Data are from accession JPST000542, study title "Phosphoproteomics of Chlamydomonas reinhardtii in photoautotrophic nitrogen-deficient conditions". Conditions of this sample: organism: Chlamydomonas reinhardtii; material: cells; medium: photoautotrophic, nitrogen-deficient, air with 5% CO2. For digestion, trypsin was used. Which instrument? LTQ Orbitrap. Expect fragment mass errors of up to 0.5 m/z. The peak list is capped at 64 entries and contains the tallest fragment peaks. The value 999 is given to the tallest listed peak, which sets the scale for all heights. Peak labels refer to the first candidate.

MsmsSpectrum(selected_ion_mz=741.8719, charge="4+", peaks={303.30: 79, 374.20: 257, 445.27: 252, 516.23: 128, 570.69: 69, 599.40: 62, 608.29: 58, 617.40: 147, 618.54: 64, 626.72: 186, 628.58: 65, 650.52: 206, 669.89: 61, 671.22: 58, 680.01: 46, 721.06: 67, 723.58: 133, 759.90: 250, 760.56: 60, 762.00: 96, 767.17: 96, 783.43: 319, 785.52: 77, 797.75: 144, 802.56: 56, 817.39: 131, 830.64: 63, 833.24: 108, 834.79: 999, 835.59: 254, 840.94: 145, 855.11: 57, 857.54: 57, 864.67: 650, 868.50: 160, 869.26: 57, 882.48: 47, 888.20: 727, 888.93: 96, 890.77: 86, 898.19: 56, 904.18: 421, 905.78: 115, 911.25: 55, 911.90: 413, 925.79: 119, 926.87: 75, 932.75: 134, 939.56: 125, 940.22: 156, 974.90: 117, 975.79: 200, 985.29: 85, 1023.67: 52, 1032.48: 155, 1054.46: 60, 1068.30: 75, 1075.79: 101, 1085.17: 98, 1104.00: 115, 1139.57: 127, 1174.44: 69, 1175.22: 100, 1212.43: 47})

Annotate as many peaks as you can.
b19^2 904.18
y4 374.20
y5 445.27
b18^2 868.50
y7 617.40
b16^2 797.75
y6 516.23
b20^2 939.56
b21^2 974.90
b24^2 1104.00
b17^2 833.24
b15^2 762.00
b20-H3PO4^2 890.77
y3 303.30
b23^2 1068.30
y7 iso1 618.54
y7-H2O 599.40
b13^2 669.89
b24-H3PO4^2 1054.46
b19-H3PO4^2 855.11
b22-H2O^2 1023.67

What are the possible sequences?
VRPGPLS(+79.97)PNPDAGIAAAAAAADAAAATAAAAGR, probability 99%

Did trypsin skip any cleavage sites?
None.

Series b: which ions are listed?
b13, b15, b16, b17, b18, b19, b20, b21, b23 and b24.

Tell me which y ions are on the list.
y3, y4, y5, y6 and y7.